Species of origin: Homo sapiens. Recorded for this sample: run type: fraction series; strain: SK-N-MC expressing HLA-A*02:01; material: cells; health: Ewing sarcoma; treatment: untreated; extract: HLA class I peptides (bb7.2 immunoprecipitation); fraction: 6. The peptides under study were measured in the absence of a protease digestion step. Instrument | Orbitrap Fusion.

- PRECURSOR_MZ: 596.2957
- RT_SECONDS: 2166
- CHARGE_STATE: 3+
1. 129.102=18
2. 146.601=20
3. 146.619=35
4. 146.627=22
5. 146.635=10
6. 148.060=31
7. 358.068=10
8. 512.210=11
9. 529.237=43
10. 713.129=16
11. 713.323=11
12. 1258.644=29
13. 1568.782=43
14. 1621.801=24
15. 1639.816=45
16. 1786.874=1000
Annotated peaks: y1 +E = 148.060; y12 = 1258.644; b4 = 529.237; b6 +PS = 713.323; b14 = 1568.782; b15 +A = 1639.816; b4-NH3 = 512.210; b15-H2O = 1621.801; p = 1786.874
Best candidate: QERDPSKIKWGDAGAE (highly likely)
Modifications: none
Formula: C76H119N23O27
Precursor mass error: +0.4 ppm
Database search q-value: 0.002
Neutral mass: 1785.865 Da
Residues whose order the peaks leave open: Q1-D4, P5-S6, K7-G14